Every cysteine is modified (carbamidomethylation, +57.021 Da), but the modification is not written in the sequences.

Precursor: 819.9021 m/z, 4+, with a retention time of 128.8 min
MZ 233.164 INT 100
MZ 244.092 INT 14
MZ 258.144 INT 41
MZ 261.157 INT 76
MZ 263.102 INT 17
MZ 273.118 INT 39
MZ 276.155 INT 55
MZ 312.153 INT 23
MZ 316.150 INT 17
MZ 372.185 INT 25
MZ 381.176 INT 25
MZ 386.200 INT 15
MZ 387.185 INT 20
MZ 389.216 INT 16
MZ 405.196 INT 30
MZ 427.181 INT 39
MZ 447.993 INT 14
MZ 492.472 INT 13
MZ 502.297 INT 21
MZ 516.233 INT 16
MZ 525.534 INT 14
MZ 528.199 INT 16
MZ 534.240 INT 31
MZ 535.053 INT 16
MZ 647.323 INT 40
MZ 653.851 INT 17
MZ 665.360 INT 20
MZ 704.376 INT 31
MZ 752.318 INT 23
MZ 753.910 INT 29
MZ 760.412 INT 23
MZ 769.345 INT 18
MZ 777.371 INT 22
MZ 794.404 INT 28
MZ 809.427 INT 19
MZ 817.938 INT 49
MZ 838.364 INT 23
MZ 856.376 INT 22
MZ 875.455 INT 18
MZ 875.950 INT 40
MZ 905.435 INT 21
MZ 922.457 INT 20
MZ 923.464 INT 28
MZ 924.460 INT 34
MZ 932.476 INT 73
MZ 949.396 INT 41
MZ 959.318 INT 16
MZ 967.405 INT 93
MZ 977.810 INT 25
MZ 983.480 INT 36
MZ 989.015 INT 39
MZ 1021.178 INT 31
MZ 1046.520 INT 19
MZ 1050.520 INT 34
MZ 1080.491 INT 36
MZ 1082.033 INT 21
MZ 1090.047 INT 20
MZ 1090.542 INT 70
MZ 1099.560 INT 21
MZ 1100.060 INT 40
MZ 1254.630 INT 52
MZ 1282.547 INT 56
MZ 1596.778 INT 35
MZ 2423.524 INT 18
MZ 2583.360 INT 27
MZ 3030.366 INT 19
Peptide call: ESLDSTHSQLSDLNDQVTRLNYLLEEEK
Certainty: confident, 99%
Chemical formula: C138H222N38O54; Cleavages seen: 15 of 27; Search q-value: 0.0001; Measured neutral mass: 3275.579 Da; Residues whose order the peaks leave open: E1-L10, R19-N21, E27-K28
Peak identities: 244.092 -> internal DQ, 258.144 -> y2-H2O+, 276.155 -> y2+, 312.153 -> b3-H2O+, 316.150 -> internal SLD, 387.185 -> y3-H2O+, 405.196 -> y3+, 427.181 -> b4-H2O+, 516.233 -> y4-H2O+, 534.240 -> y4+, 647.323 -> y5+, 653.851 -> y10++, 704.376 -> y11++, 752.318 -> b7-H2O+, 753.910 -> y12++, 760.412 -> y6+, 809.427 -> y13-NH3++, 817.938 -> y13++, 875.455 -> y14++, 923.464 -> y7+, 932.476 -> y15++, 967.405 -> b9-H2O+, 989.015 -> y16++, 1046.520 -> y17++, 1080.491 -> b10-H2O+, 1090.047 -> y18++, 1282.547 -> b12-H2O+

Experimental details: This sample is of Sparus aurata origin. Sample conditions: material: skin mucus; treatment: hypoxia. Enzyme used for proteolysis: trypsin. The measurements were made on Q Exactive.